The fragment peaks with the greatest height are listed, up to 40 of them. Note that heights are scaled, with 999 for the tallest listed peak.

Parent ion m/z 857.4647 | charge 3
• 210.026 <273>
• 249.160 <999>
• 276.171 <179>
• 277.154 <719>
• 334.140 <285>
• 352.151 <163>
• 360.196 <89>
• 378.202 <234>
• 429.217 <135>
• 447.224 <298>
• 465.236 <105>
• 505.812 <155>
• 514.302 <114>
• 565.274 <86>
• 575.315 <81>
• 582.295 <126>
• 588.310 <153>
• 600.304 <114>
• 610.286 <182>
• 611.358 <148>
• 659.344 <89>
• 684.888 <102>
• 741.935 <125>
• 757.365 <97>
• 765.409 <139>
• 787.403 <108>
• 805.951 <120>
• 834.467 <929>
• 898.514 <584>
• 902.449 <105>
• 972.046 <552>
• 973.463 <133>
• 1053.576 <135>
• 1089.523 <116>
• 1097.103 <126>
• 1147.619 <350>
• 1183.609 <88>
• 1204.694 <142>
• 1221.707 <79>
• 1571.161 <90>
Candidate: LYTSYFKGELFPNQLVRPLER (0.99)
Theoretical neutral mass: 2569.3693 Da
Precursor error: +1.2 ppm
Protein match: Uncharacterized protein (LtaPh_3026500, A0A640KMQ3)
Organism: Leishmania tarentolae
Measured neutral mass: 2569.372 Da
Order not shown by the fragments: L1-Y2, P12-N13, Q14-R17, P18-R21
What each peak is: 249.160 a2, 276.171 internal FK, 277.154 b2, 334.140 internal YTS-H2O, 352.151 internal YTS, 360.196 b3-H2O, 378.202 b3, 447.224 b4-H2O, 465.236 b4, 505.812 y8++, 514.302 y4, 610.286 b5-H2O, 611.358 y10++, 684.888 y11++, 757.365 b6-H2O, 765.409 y19+++, 805.951 y13++, 834.467 y14++, 898.514 y15++, 972.046 y16++, 1053.576 y17++, 1089.523 b9, 1097.103 y18++, 1147.619 y19++, 1204.694 y10-NH3, 1221.707 y10

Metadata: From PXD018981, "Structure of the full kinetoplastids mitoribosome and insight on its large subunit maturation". Species in the dataset: Leishmania tarentolae and Trypanosoma cruzi cruzi. Digestion was done with trypsin. Precursors were fragmented using HCD; instrument: Q Exactive.